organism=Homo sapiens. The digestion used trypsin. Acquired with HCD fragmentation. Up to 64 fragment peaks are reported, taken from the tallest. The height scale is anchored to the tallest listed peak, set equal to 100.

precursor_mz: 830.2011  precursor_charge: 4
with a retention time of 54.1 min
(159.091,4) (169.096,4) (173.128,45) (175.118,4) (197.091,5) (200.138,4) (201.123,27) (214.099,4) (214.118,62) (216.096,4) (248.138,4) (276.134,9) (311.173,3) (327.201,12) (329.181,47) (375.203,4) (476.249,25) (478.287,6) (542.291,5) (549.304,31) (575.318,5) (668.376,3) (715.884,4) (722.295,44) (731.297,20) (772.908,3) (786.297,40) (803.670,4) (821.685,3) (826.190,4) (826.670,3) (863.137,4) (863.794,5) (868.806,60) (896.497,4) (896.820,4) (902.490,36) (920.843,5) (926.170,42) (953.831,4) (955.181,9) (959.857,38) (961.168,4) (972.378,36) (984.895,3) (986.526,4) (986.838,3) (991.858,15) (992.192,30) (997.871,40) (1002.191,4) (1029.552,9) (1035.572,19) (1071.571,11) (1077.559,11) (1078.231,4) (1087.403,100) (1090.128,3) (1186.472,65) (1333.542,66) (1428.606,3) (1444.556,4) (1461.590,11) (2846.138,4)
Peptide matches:
* VNINTATPAQLMSVRGLSEKMALSIVDFRR: high
Mods: none
Molecular formula: C143H245N43O43S2
Theoretical neutral mass: 3316.7748 Da
Bond coverage: 9 of 29
Taxon: Homo sapiens
Precursor neutral mass: 3316.775 Da
Order not shown by the fragments: V1-N2, P8-E19, K20-D27, F28-R29
Annotated peaks: 175.12 = y1 | 478.29 = y3 | 668.38 = y11++ | 868.81 = y23+++ | 902.49 = y24+++ | 926.17 = y25+++ | 959.86 = y26+++ | 997.87 = y27+++ | 1035.57 = y28+++ | 214.12 = b2 | 327.20 = b3 | 542.29 = b5 | 197.09 = b2-NH3 | 311.17 = int(INT-H2O) | 329.18 = int(INT)